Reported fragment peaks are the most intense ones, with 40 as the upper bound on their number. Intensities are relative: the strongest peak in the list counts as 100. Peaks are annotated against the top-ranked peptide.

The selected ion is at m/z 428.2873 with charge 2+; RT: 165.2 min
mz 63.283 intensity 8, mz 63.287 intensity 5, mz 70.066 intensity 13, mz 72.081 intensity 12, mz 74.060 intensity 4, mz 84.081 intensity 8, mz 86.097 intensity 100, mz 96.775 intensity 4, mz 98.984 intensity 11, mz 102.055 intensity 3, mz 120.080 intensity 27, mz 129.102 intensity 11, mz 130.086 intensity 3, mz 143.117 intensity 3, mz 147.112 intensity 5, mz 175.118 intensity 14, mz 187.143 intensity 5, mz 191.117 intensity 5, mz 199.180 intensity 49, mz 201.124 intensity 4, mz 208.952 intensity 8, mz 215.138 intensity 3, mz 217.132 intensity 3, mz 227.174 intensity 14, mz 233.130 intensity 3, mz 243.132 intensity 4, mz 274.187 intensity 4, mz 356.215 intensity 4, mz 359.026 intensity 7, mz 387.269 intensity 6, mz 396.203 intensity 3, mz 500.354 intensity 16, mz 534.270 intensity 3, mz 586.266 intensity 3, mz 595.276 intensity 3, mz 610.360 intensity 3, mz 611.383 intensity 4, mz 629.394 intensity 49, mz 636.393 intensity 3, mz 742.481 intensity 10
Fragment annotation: y1 (175.118) | y2 (274.187) | y3 (387.269) | y4 (500.354) | y5 (629.394) | y6 (742.481) | b2 (227.174) | b3 (356.215) | y5-H2O (611.383) | a2 (199.180) | int(LE-CO) (215.138) | int(LE) (243.132) | Imm-V (72.081) | Imm-L/I (86.097) | Imm-E (102.055)
Shortlist:
* LLELIVR | 0.99
Elemental formula: C40H74N10O10
Calculated mass: 854.5589 Da
Precursor error: +1.3 ppm
Bond coverage: 6 of 6
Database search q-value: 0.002
Order not fixed by the main ion series: none

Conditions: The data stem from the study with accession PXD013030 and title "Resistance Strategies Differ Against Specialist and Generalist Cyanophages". Recorded for this sample: organism: Synechococcus; treatment: cyanophage infection. The peptides come from proteins digested with trypsin. Acquisition: HCD on Q Exactive.